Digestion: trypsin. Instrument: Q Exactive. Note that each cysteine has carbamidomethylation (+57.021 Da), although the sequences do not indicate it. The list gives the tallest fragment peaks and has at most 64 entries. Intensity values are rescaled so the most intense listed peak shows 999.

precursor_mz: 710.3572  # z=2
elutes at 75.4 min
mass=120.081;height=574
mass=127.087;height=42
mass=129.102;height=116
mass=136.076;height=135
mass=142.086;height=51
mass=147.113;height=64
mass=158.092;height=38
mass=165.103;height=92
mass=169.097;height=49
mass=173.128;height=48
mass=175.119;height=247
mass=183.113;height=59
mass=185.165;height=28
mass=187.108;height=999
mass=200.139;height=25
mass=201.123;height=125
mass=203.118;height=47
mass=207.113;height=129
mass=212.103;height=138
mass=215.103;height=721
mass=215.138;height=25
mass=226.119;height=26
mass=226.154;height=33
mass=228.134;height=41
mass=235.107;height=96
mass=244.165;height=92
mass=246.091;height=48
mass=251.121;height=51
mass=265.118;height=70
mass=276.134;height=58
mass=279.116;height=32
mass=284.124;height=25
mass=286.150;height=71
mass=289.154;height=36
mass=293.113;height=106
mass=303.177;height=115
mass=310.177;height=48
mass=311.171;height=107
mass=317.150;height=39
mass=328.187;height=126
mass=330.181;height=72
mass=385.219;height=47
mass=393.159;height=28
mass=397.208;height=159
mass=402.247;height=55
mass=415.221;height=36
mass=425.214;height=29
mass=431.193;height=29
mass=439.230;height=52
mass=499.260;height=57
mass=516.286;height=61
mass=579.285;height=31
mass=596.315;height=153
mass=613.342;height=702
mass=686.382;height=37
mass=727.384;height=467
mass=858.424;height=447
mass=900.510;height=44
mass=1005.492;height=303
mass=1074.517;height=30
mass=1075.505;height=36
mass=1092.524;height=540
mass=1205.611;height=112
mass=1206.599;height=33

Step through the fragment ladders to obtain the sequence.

The precursor appears at m/z 710.3572 with charge 2+; its neutral mass is 1418.700 Da.

y ladder, read from the C-terminal end, beginning with water plus a proton (19.018):
y1 175.119: +156.101 = R
y2 303.177: +128.058 = Q
y3 402.247: +99.070 = V
y4 516.286: +114.039 = N
y5 613.342: +97.056 = P
y6 727.384: +114.042 = N
y7 858.424: +131.040 = M
y8 1005.492: +147.068 = F
y9 1092.524: +87.032 = S
y10 1205.611: +113.087 = L/I
Final y -> MH+: 214.10 = possibly D + V

In the b series, reading runs from the N-terminus and begins at a proton (1.007):
b2 215.103: +214.096 = possibly D + V
b3 328.187: +113.084 = L/I
b4 415.221: +87.034 = S

From these steps alone: {214.096}LSFMNPNVQR. Leu and Ile weigh the same, so both are written L.

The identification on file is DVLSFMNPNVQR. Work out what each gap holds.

214.096: DV, 214.095 by calculation
Whole peptide: calculated 1418.698 Da, measured 1418.700.

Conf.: confident
Marked peaks:
a2: 187.108
b2: 215.103
y5: 613.342
imm. F: 120.081
y9: 1092.524
y6: 727.384
y7: 858.424
y8: 1005.492
y1: 175.119
b4-H2O: 397.208
y5-NH3: 596.315
NP internal: 212.103
SF-CO internal: 207.113
b3: 328.187
LS internal: 201.123
y2: 303.177
y10: 1205.611
PNV internal: 311.171
SF internal: 235.107
y2-NH3: 286.150
y4: 516.286
LS-H2O internal: 183.113
y4-NH3: 499.260
y3: 402.247
PNVQ internal: 439.230
FM-CO internal: 251.121
MN internal: 246.091
LS-CO internal: 173.128
b3-H2O: 310.177
y3-NH3: 385.219
VQ internal: 228.134
y1-NH3: 158.092
b4: 415.221
y9-NH3: 1075.505
FM internal: 279.116
y9-H2O: 1074.517
NPNV internal: 425.214
FMN internal: 393.159
VQ-CO internal: 200.139